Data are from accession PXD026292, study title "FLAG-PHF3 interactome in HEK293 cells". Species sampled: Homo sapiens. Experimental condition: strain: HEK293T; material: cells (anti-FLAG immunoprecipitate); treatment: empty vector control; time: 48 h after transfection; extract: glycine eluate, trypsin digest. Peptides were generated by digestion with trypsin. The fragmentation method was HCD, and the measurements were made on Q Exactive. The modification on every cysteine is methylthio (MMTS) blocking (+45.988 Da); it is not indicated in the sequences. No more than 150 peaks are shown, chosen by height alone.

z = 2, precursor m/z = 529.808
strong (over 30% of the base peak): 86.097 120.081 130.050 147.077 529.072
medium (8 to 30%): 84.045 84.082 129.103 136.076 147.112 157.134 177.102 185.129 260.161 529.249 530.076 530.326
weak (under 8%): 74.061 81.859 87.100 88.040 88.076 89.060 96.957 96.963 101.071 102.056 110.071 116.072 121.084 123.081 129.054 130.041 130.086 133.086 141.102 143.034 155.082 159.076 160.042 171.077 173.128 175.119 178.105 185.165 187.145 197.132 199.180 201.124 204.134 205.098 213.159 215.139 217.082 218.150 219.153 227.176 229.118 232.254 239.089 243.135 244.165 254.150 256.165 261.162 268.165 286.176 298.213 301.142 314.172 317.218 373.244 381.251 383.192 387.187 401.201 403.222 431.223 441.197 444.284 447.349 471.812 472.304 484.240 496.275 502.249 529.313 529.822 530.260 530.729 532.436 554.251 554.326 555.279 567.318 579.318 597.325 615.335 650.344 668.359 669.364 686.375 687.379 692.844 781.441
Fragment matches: 74.061 immonium T, 84.045 immonium E-H2O, 86.097 immonium L/I, 87.100 immonium L/I M+1, 101.071 immonium Q, 102.056 immonium E, 130.050 y(1)-NH3, 147.077 y(1), 157.134 a(2), 185.129 b(2), 187.145 internal LT-CO, 199.180 internal LL-CO, 215.139 internal LT, 217.082 internal SE, 227.176 internal LL, 243.135 y(2)-NH3, 260.161 y(2), 261.162 y(2) M+1, 268.165 b(3)-H2O, 286.176 b(3), 298.213 internal IAL, 314.172 internal EIA, 373.244 y(3), 401.201 internal SEIA, 444.284 y(4), 484.240 b(5)-H2O, 502.249 b(5), 597.325 b(6)-H2O, 615.335 b(6), 668.359 b(7)-H2O, 669.364 b(7)-H2O M+1, 686.375 b(7), 687.379 b(7) M+1, 781.441 b(8)-H2O
Possible peptides:
- ALTSEIALLQ 99%
Mods: none
Formula: C47H83N11O16
Matched intensity: 55%
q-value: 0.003
Organism: Homo sapiens
Neutral mass: 1057.601 Da
Termini: one end was not made by the enzyme
Order not fixed by the main ion series: A1-L2, S4-E5